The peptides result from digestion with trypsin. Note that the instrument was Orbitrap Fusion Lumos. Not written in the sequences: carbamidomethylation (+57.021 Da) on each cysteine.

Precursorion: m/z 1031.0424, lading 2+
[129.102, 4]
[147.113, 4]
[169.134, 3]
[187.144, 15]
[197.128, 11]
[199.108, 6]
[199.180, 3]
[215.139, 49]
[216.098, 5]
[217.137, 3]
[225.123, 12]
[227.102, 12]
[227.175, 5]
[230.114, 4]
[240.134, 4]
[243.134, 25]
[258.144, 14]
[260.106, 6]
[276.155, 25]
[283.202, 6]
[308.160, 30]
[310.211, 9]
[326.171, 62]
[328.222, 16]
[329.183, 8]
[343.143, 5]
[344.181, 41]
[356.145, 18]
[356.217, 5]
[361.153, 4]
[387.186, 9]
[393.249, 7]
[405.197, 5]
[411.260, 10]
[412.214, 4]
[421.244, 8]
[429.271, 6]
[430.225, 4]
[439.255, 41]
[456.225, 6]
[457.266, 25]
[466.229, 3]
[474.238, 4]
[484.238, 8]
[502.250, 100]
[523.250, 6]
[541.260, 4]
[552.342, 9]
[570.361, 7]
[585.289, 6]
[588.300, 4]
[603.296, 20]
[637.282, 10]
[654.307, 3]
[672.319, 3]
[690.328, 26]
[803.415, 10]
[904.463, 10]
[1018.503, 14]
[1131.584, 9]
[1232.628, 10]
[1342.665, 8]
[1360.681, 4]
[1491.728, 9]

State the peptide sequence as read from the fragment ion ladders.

A neutral mass of 2060.070 Da follows from the precursor at m/z 1031.0424 with charge 2+.

The y series goes from the C-terminus, and its starting value is water plus a proton (19.018):
y1 147.113: +128.095 = K
y2 276.155: +129.042 = E
y3 405.197: +129.042 = E
y4 502.250: +97.053 = P
y5 603.296: +101.046 = T
y6 690.328: +87.032 = S
y7 803.415: +113.087 = L/I
y8 904.463: +101.048 = T
y9 1018.503: +114.040 = N
y10 1131.584: +113.081 = L/I
y11 1232.628: +101.044 = T
y12 1360.681: +128.053 = Q
y13 1491.728: +131.047 = M
Remaining mass between the last y ion and MH+: 569.35 = a stretch that the mass alone does not identify

The b ladder begins at 1.007 (a proton) and is read from the N-terminus:
b2 243.134: +242.127 = a gap consistent with E + L/I, or K + N
b3 344.181: +101.047 = T
b4 457.266: +113.085 = L/I

Across the two ladders, b 457.266 to the complement of y 1491.728: 113.09 = L/I

These singly charged ions give only part of the sequence: [242.127]TLLMQTLNTLSTPEEK. L stands for leucine or isoleucine, which have the same mass.

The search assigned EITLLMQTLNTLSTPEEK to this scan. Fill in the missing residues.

EI weighs 242.127, for the gap of 242.127.
Peptide mass: 2060.071 Da (calculated).

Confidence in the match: high
Peak annotations:
ion	m/z
y1	147.113
y2	276.155
y3	405.197
y4	502.250
y5	603.296
y6	690.328
y7	803.415
y8	904.463
y9	1018.503
y10	1131.584
y11	1232.628
y12	1360.681
y13	1491.728
b2	243.134
b3	344.181
b4	457.266
y1-H2O	129.102
y2-H2O	258.144
y3-H2O	387.186
y4-H2O	484.238
y5-H2O	585.289
y6-H2O	672.319
y12-H2O	1342.665
b2-H2O	225.123
b3-H2O	326.171
b4-H2O	439.255
b5-H2O	552.342
a2	215.139
a4	429.271
TP internal	199.108
LL-CO internal	199.180
NT internal	216.098
PE internal	227.102
LL internal	227.175
QT internal	230.114
MQ internal	260.106
ITL-H2O internal	310.211
ITL internal	328.222
TLN internal	329.183
MQT-H2O internal	343.143
PEE internal	356.145
MQT internal	361.153
TLNT internal	430.225
LMQT internal	474.238